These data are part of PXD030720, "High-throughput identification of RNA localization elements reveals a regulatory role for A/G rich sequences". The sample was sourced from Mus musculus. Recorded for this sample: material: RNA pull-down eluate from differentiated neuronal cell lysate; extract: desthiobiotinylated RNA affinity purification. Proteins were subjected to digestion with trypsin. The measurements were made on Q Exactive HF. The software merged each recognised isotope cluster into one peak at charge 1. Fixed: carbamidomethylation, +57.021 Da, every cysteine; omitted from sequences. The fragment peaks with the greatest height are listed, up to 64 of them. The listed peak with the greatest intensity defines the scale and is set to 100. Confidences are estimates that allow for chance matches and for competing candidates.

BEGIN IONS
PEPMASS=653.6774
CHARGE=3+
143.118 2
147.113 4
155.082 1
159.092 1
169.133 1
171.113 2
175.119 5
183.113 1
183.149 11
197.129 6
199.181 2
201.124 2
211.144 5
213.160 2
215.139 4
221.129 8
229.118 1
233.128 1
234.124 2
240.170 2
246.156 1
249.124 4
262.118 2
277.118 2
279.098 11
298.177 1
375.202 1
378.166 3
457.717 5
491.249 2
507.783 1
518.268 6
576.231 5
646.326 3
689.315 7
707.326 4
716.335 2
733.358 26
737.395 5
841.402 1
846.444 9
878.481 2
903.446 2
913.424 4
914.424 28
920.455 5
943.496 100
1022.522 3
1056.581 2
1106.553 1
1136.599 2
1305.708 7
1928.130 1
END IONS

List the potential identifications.
TFEISEPVIPLSQSQQR
Confidence: confident
Runners-up: none

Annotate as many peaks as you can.
internal-PV-CO at 169.13, y1 at 175.12, internal-IS-H2O at 183.11, internal-IP-CO at 183.15, internal-PV at 197.13, internal-IS at 201.12, internal-IP at 211.14, internal-VI at 213.16, a2 at 221.13, b2 at 249.12, internal-FE at 277.12, internal-PLS at 298.18, b3 at 378.17, b4 at 491.25, y4 at 518.27, y5 at 646.33, b6-H2O at 689.32, b6 at 707.33, y6-NH3 at 716.34, y6 at 733.36, y7 at 846.44, b8 at 903.45, y8 at 943.50, y9 at 1056.58

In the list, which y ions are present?
y1, y4, y5, y6, y7, y8 and y9.